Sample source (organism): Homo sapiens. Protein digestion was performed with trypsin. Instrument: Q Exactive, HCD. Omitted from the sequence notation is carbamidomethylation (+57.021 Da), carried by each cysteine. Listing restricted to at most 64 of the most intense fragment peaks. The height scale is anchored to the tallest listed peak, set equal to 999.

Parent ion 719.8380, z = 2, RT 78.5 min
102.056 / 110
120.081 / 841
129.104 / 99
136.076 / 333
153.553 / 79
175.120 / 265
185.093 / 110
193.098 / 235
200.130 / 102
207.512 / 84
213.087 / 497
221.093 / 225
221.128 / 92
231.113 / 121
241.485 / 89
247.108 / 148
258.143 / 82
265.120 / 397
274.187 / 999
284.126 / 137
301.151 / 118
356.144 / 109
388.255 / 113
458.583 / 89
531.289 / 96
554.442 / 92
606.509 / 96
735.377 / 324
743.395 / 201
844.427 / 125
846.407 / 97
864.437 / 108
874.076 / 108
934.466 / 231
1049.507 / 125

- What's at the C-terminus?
  The residue is arginine (R).

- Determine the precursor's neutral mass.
  1437.661 Da, where the mass equals 2 times (m/z − 1.00728).

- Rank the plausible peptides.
  EYPDAQGFAADVR, 99%

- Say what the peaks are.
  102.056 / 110 [a1]
120.081 / 841 [Imm-F]
129.104 / 99 [?]
136.076 / 333 [Imm-Y]
153.553 / 79 [?]
175.120 / 265 [y1]
185.093 / 110 [int PD-CO]
193.098 / 235 [?]
200.130 / 102 [?]
207.512 / 84 [?]
213.087 / 497 [int PD]
221.093 / 225 [?]
221.128 / 92 [?]
231.113 / 121 [?]
241.485 / 89 [?]
247.108 / 148 [?]
258.143 / 82 [?]
265.120 / 397 [a2]
274.187 / 999 [y2]
284.126 / 137 [int PDA]
301.151 / 118 [?]
356.144 / 109 [?]
388.255 / 113 [?]
458.583 / 89 [?]
531.289 / 96 [y5]
554.442 / 92 [?]
606.509 / 96 [?]
735.377 / 324 [y7]
743.395 / 201 [?]
844.427 / 125 [?]
846.407 / 97 [y8-NH3]
864.437 / 108 [?]
874.076 / 108 [?]
934.466 / 231 [y9]
1049.507 / 125 [y10]

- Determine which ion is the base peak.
  The ion observed at m/z 274.187 is y2. It represents the last 2 residues (VR), charge 1+.

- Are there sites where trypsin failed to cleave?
  None.

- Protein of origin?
  Bromodomain-containing protein 3 (BRD3, Q15059), residues 369 to 381.

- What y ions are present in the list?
  y1, y2, y5, y7, y9 and y10.